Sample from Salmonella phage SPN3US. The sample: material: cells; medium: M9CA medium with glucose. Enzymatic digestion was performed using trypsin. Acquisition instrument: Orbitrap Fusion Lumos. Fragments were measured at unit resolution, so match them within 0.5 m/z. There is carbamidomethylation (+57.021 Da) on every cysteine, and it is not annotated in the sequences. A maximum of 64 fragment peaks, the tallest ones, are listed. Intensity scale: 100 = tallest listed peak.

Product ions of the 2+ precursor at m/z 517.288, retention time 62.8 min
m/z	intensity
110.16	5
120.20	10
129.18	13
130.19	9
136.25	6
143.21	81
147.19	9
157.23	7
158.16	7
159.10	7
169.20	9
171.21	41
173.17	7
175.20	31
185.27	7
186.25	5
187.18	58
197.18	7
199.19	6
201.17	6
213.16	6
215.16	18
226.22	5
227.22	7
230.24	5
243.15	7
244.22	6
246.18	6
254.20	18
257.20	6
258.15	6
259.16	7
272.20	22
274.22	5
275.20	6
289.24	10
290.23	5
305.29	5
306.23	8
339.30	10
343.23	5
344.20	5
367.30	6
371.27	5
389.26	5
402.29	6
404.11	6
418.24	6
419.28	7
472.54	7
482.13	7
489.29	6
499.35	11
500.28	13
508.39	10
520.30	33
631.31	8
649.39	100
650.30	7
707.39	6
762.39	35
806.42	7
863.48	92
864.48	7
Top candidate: AVTIETLMR (very strong)
Theoretical neutral mass: 1032.5638 Da | Bonds covered: 7 of 8 | Source protein: Putative transcriptional regulator (SPN3US_0101, G5DEJ4) | Residues: 57-65 | Organism: Salmonella phage | Order not shown by the fragments: A1-V2
Peak identities: 143.21 a2, 157.23 y1-H2O, 171.21 b2, 175.20 y1, 254.20 b3-H2O, 272.20 b3, 289.24 y2-NH3, 306.23 y2, 367.30 b4-H2O, 402.29 y3-NH3, 419.28 y3, 508.39 precursor-H2O^2, 520.30 y4, 631.31 y5-H2O, 649.39 y5, 650.30 y5 M+1, 762.39 y6, 863.48 y7, 864.48 y7 M+1